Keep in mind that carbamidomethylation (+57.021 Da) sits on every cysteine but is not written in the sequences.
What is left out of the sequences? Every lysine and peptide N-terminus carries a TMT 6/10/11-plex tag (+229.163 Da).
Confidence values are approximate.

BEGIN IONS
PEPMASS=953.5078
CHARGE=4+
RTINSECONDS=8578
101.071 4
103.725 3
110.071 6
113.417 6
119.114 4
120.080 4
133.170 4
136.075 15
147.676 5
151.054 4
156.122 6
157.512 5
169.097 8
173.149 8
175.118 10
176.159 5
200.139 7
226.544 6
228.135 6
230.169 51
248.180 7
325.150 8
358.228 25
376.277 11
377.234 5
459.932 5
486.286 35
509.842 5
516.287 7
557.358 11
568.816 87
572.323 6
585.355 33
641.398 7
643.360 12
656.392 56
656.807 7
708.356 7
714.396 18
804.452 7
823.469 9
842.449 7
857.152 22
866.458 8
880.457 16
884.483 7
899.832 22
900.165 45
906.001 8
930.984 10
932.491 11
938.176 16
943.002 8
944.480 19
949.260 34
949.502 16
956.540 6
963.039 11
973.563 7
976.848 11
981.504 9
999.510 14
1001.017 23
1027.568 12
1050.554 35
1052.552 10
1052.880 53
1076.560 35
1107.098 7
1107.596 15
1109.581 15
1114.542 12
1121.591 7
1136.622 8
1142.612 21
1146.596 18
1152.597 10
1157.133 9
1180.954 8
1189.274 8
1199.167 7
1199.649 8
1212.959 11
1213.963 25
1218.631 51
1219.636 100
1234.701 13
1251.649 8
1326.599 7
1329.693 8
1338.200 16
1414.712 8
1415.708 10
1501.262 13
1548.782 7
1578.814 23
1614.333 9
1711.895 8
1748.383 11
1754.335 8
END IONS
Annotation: 175.118 [y1 +R]; 973.563 [y6]; 1136.622 [y7 +Y]; 568.816 [y7(2+)]; 1251.649 [y8 +D]; 1414.712 [y9 +Y]; 906.001 [y13(2+)]; 899.832 [y19(3+)]; 938.176 [y20(3+) +D]; 1052.552 [y23(3+) +PMD]; 358.228 [b1 +Q]; 486.286 [b2 +Q]; 585.355 [b3 +V]; 656.392 [b4 +A]; 884.483 [b6 +PM]; 999.510 [b7 +D]; 1114.542 [b8 +D]; 944.480 [b13(2+)]; 1001.017 [b14(2+) +L]; 1050.554 [b15(2+) +V]; 1107.098 [b16(2+) +L]; 1142.612 [b17(2+) +A]; 1199.167 [b18(2+) +L]; 1338.200 [b20(2+) +YD]; 956.540 [y6-NH3]; 981.504 [b7-H2O]; 1329.693 [b20-NH3(2+)]; 557.358 [a3]; 949.260 [precursor-NH3(4+)]; 169.097 [internal-AP]; 200.139 [internal-QV-CO]; 228.135 [internal-QV]; 101.071 [imm(Q)]; 136.075 [imm(Y)]; 230.169 [tag ion]; 900.165 [y19(3+) 13C]; 1107.596 [b16(2+) 13C]; 1415.708 [y9 13C]
Sequence: QQVAPMDDETGKELVLALYDYQEKSPR (near certain)
Modified residues: only the fixed ones
Elemental formula: C160[13C]12H275N38[15N]3O53S
Calculated mass: 3810.0118 Da
Error: -2.6 ppm
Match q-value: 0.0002
Species: Felis catus
Order not fixed by the main ion series: P5-M6, E9-E13, Q22-P26

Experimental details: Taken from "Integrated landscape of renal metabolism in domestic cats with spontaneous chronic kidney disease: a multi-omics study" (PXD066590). The sample comes from Felis catus. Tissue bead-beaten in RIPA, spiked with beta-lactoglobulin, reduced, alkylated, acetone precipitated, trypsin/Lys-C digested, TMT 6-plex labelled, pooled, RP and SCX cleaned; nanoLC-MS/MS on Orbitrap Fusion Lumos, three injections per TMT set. Conditions of this sample: material: kidney medulla. Enzyme: trypsin. The instrument in this experiment was Orbitrap Fusion Lumos.